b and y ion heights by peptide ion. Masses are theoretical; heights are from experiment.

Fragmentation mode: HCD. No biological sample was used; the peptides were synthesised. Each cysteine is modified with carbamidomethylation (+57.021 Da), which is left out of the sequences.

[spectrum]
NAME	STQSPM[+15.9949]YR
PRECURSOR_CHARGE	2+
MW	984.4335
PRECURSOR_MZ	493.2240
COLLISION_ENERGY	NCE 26
m/z	intensidade	atribuição
175.119	219	y_1
189.087	293	b_2
399.184	385	y_6^2+
404.178	239	b_4
582.270	990	y_4
669.302	999	y_5
797.361	677	y_6

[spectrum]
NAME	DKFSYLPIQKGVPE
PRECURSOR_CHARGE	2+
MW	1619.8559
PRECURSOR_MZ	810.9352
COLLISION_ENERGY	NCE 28
m/z	intensidade	atribuição
148.060	6	y_1
244.129	74	b_2
245.113	999	y_2
391.198	74	b_3
401.203	3	y_4
434.250	3	y_8^2+
478.230	32	b_4
529.298	44	y_5
639.348	60	b_11^2+
641.293	52	b_5
657.357	19	y_6
688.882	122	b_12^2+
689.374	63	y_12^2+
753.422	13	y_13^2+
754.377	160	b_6
770.441	7	y_7
851.430	8	b_7
867.493	233	y_8
964.514	21	b_8
980.578	57	y_9
1092.572	24	b_9
1143.641	18	y_10
1220.667	15	b_10
1230.673	38	y_11
1277.689	18	b_11
1376.757	344	b_12
1377.741	174	y_12

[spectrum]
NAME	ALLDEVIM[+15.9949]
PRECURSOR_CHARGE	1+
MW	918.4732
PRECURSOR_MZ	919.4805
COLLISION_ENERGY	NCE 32
m/z	intensidade	atribuição
166.053	658	y_1
185.128	372	b_2
279.137	999	y_2
298.213	204	b_3
378.206	164	y_3
413.239	491	b_4
507.248	49	y_4
542.282	775	b_5
622.275	17	y_5
641.350	592	b_6
735.359	17	y_6
754.435	64	b_7

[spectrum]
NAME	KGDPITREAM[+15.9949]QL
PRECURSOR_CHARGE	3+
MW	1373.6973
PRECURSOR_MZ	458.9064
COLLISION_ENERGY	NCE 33
m/z	intensidade	atribuição
132.102	500	y_1
186.124	60	b_2
256.147	20	b_5^2+
260.160	43	y_2
301.151	663	b_3
384.722	93	b_7^2+
398.203	199	b_4
449.243	223	b_8^2+
484.762	999	b_9^2+
511.287	52	b_5
558.279	819	b_10^2+
612.335	12	b_6
622.309	220	b_11^2+
768.436	30	b_7
864.424	14	y_7
897.479	16	b_8
968.516	24	b_9
1115.551	29	b_10

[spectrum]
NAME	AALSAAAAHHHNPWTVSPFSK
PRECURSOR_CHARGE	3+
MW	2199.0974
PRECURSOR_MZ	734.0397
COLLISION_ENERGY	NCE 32
m/z	intensidade	atribuição
143.081	482	b_2
147.113	193	y_1
234.145	429	y_2
256.166	313	b_3
343.198	247	b_4
381.213	96	y_3
414.235	122	b_5
478.266	999	y_4
485.272	91	b_6
519.765	70	b_11^2+
524.777	230	y_9^2+
556.309	61	b_7
565.298	679	y_5
576.786	454	b_12^2+
581.798	36	y_10^2+
625.313	105	b_13^2+
627.346	29	b_8
650.328	98	y_11^2+
664.366	210	y_6
718.353	62	b_14^2+
718.857	198	y_12^2+
764.405	63	b_9
765.414	480	y_7
768.876	33	b_15^2+
787.387	199	y_13^2+
818.411	24	b_16^2+
822.905	189	y_14^2+
858.424	330	y_15^2+
861.927	56	b_17^2+
893.942	489	y_16^2+
901.464	101	b_10
929.461	450	y_17^2+
951.493	135	y_8
972.977	954	y_18^2+
1029.519	228	y_19^2+
1038.523	55	b_11
1048.546	725	y_9
1065.037	21	y_20^2+
1152.566	144	b_12
1162.589	195	y_10
1299.648	180	y_11
1436.707	102	y_12

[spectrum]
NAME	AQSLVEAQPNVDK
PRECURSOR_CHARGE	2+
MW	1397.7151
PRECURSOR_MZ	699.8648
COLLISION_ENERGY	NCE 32
m/z	intensidade	atribuição
147.113	151	y_1
200.103	209	b_2
262.140	31	y_2
287.135	109	b_3
500.259	31	y_9^2+
572.304	321	y_5
699.367	906	b_7
700.362	999	y_6
771.400	84	y_7
900.442	171	y_8
999.511	128	y_9
1112.595	49	y_10
1199.627	105	y_11

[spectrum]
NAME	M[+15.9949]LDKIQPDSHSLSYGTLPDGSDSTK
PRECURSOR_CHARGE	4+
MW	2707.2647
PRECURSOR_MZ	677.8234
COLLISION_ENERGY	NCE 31
m/z	intensidade	atribuição
147.113	63	y_1
248.160	26	y_2
261.127	61	b_2
269.129	7	y_5^2+
335.193	72	y_3
373.199	10	b_6^2+
376.154	39	b_3
403.680	999	y_8^2+
450.219	27	y_4
460.222	60	y_9^2+
461.231	14	b_12^3+
490.242	20	b_13^3+
504.249	33	b_4
537.251	24	y_5
563.603	13	b_15^3+
591.285	72	b_10^2+
594.273	218	y_6
597.286	35	b_16^3+
617.333	61	b_5
634.801	72	b_11^2+
655.301	14	y_19^3+
691.343	67	b_12^2+
709.300	249	y_7
734.859	132	b_13^2+
745.391	96	b_6
806.353	947	y_8
816.390	44	b_14^2+
844.901	159	b_15^2+
854.417	52	y_24^3+
895.425	149	b_16^2+
919.437	38	y_9
951.967	28	b_17^2+
957.471	26	b_8
1181.562	14	b_10
1268.594	17	b_11

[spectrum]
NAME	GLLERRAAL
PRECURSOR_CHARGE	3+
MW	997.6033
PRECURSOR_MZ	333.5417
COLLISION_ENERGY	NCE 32
m/z	intensidade	atribuição
132.102	118	y_1
171.113	41	b_2
203.139	29	y_2
293.693	140	y_5^2+
358.214	999	y_6^2+
363.224	20	b_6^2+
414.756	832	y_7^2+
430.277	34	y_4
471.298	27	y_8^2+
715.421	9	y_6

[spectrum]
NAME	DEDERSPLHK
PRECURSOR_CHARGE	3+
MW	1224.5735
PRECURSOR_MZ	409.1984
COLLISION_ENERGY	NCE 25
m/z	intensidade	atribuição
147.113	153	y_1
245.077	142	b_2
284.172	40	y_2
369.224	43	y_6^2+
433.746	296	y_7^2+
491.259	999	y_8^2+
494.309	42	y_4
555.781	366	y_9^2+
942.416	23	b_8